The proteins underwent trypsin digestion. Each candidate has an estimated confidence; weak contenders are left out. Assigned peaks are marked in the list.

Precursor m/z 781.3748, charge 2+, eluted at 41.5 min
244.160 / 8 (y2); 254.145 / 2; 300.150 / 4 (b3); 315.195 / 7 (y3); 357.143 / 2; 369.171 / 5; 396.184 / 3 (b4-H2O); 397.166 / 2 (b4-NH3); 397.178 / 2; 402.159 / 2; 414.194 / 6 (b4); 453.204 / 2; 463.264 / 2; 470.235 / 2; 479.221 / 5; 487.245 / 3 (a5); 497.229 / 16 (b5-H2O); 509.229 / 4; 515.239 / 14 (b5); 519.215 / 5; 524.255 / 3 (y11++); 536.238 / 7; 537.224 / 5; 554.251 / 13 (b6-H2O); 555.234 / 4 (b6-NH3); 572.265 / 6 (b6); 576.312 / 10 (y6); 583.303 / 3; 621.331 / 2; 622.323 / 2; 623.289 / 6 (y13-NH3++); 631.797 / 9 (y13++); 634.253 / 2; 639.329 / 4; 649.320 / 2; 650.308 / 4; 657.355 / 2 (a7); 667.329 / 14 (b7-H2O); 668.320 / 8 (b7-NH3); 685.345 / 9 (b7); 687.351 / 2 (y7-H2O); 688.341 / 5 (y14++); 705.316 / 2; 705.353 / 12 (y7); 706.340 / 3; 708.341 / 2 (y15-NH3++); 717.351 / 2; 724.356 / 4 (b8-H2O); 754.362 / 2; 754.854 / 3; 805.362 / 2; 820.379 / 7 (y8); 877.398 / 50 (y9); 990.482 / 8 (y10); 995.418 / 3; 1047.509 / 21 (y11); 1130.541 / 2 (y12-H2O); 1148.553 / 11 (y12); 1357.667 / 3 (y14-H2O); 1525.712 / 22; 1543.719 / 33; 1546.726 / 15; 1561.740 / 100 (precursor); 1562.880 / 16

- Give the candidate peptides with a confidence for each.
  EGLNTGLGDEGGFAPK
Probability: 99%
Alternatives: nothing close

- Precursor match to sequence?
  The deviation from the calculated m/z of 781.3783 is -4.4 ppm.